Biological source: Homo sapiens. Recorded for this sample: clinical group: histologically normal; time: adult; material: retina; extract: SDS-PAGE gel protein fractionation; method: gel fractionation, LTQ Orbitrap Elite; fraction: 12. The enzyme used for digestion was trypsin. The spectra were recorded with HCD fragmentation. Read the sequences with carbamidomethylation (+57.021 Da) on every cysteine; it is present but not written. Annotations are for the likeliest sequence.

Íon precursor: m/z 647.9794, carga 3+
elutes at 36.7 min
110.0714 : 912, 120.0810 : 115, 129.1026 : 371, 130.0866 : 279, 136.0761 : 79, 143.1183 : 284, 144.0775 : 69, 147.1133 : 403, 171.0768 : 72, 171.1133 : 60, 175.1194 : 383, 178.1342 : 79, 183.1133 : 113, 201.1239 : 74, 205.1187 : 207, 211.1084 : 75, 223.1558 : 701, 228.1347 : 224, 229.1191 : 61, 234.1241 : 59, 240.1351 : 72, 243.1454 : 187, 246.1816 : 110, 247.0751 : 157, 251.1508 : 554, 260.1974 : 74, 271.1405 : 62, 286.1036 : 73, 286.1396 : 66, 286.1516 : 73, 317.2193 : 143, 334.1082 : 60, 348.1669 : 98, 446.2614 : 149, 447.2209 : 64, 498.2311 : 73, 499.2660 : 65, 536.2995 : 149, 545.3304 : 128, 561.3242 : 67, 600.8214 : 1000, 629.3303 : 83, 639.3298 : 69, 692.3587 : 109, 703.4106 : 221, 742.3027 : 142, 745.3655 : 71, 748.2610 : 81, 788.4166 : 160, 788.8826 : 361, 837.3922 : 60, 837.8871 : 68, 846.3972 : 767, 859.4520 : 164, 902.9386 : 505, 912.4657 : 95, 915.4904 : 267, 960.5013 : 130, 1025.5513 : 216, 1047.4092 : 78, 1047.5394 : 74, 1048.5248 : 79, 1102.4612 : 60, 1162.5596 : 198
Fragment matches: 600.8214 y10²⁺, 110.0714 imm H, 846.3972 y15²⁺, 223.1558 a2, 251.1508 b2, 902.9386 y16²⁺, 175.1194 y1, 788.8826 y14²⁺, 915.4904 y8, 703.4106 y6, 243.1454 y4-H2O²⁺, 536.2995 y9²⁺, 742.3027 b7, 183.1133 internal IS-H2O, 348.1669 b3-H2O, 201.1239 internal IS, 498.2311 internal N[Deamidated]ERP, 286.1516 y2-NH3, 745.3655 y13²⁺, 837.8871 y15-NH3²⁺, 229.1191 internal LD, 837.3922 y15-H2O²⁺
Candidate: HLDSSSN[Deamidated]ERPDISSIQR, 0.99
Precursor mass error: -1.2 ppm; Backbone bonds with an ion: 9 of 16; Protein's organism: Homo sapiens; Order not shown by the fragments: S5-N7, P10-D11, I12-Q16